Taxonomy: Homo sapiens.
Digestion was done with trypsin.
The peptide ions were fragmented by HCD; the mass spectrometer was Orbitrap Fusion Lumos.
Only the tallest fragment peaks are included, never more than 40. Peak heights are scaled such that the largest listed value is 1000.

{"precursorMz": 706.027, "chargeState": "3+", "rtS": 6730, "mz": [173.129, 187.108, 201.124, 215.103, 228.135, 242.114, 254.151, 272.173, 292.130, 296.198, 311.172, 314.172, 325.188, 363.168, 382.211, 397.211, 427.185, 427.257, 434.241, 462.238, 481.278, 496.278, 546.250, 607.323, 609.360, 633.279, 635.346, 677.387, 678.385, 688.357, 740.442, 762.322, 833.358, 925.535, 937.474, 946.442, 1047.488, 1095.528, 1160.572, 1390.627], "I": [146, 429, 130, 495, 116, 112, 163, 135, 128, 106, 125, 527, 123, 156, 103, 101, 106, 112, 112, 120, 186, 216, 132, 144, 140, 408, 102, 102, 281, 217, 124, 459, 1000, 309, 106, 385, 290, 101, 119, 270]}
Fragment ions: 272.173 y2 | 546.250 y4 | 633.279 y5 | 762.322 y6 | 833.358 y7 | 946.442 y8 | 1047.488 y9 | 1160.572 y10 | 1390.627 y12 | 215.103 b2 | 314.172 b3 | 427.257 b4 | 496.278 b5-H2O | 609.360 b6-H2O | 187.108 a2 | 173.129 int LS-CO | 201.124 int LS
Leading candidate: DVVLSIVN[Deamidated]DLTIAESNC[Carbamidomethyl]PR
Chance of being right: 0.95
Mods: deamidation on N8 and carbamidomethylation on C17
Theoretical neutral mass: 2115.0518 Da
From protein: Collagen alpha-3(VI) chain (COL6A3, P12111)
Location: 2423-2441
Taxon: Homo sapiens
Neutral mass: 2115.059 Da
Order not fixed by the main ion series: D1-V2, S5-V7, N8-D9, N16-C17, P18-R19